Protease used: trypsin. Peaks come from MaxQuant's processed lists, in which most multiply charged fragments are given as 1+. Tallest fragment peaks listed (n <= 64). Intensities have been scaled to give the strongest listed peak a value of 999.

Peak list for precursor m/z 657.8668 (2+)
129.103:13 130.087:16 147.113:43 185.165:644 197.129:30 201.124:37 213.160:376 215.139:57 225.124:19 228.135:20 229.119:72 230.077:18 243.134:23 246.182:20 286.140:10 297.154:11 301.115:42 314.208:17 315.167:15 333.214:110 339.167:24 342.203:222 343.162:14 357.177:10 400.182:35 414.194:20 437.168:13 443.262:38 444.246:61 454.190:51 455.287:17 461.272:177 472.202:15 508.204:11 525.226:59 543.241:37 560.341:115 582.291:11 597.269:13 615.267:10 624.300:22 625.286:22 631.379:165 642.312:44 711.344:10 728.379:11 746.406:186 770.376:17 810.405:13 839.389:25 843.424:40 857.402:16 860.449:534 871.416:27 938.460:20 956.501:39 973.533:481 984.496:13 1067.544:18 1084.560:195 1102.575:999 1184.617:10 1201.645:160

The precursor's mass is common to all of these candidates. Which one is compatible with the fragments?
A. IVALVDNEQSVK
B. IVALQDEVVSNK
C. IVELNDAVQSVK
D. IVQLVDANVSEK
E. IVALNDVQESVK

Candidate C. Matched fragment ions of the b and y series: 7 for A, 4 for B, 14 for C, 4 for D and 6 for E.

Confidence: 99%
Ion assignments:
  129.10 y1-H2O
  130.09 y1-NH3
  147.11 y1
  185.17 a2
  201.12 int. VE-CO
  213.16 b2
  215.14 int. EL-CO
  225.12 int. EL-H2O
  228.14 int. LN
  229.12 int. VE
  230.08 int. ND
  243.13 int. EL
  246.18 y2
  286.14 int. DAV
  297.15 int. VQS-H2O
  301.12 int. NDA
  314.21 a3
  315.17 int. VQS
  333.21 y3
  339.17 int. ELN-H2O
  342.20 b3
  343.16 int. LND
  357.18 int. ELN
  400.18 int. NDAV
  443.26 y4-H2O
  444.25 y4-NH3
  455.29 b4
  461.27 y4
  472.20 int. ELND
  560.34 y5
  631.38 y6
  746.41 y7
  843.42 y8-NH3
  860.45 y8
  956.50 y9-NH3
  973.53 y9
  1084.56 y10-H2O
  1102.58 y10
  1184.62 y11-NH3
  1201.65 y11